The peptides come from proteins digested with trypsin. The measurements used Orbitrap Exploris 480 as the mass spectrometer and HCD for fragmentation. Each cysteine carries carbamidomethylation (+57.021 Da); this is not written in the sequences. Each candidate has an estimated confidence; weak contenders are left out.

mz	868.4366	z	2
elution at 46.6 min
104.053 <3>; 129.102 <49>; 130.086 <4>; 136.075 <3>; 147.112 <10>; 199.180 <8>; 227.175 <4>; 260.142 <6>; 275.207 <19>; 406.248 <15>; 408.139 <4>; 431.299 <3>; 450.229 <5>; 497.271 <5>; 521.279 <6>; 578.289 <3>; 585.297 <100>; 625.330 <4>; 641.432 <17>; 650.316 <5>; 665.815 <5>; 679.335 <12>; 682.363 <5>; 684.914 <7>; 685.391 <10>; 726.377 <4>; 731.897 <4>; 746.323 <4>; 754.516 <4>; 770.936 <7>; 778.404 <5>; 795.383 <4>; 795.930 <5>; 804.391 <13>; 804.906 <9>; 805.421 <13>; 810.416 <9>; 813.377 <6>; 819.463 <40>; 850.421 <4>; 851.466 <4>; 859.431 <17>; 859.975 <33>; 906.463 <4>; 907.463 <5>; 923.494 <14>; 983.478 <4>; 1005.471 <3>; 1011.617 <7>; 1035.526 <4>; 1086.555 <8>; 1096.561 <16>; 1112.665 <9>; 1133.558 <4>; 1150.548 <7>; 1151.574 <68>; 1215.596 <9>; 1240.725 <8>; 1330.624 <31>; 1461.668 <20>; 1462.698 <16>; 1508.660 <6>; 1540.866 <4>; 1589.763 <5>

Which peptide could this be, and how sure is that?
LREADPQLYEDMKK
Reliability: 99%
Alternatives: n/a

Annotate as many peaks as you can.
104.05 -> imm. M; 129.10 -> y1-H2O; 130.09 -> y1-NH3; 136.08 -> imm. Y; 147.11 -> y1; 260.14 -> int(MK); 275.21 -> y2; 406.25 -> y3; 408.14 -> int(YED); 521.28 -> y4; 585.30 -> b5; 650.32 -> y5; 665.82 -> b11++; 795.38 -> b13++; 810.42 -> b7; 813.38 -> y6; 859.43 -> prec-H2O++; 906.46 -> b8-NH3; 923.49 -> b8; 1086.56 -> b9; 1133.56 -> y9-H2O; 1151.57 -> y9; 1215.60 -> b10; 1330.62 -> b11; 1461.67 -> b12; 1589.76 -> b13
Likely co-fragmented peptide: VPGDKQTGAEIPLGVKK [z=2] - 431.30 -> y4; 497.27 -> b5; 625.33 -> b6; 641.43 -> y6; 726.38 -> b7; 754.52 -> y7; 983.48 -> b10; 1011.62 -> y10; 1096.56 -> b11; 1112.67 -> y11; 1240.73 -> y12; 1540.87 -> y15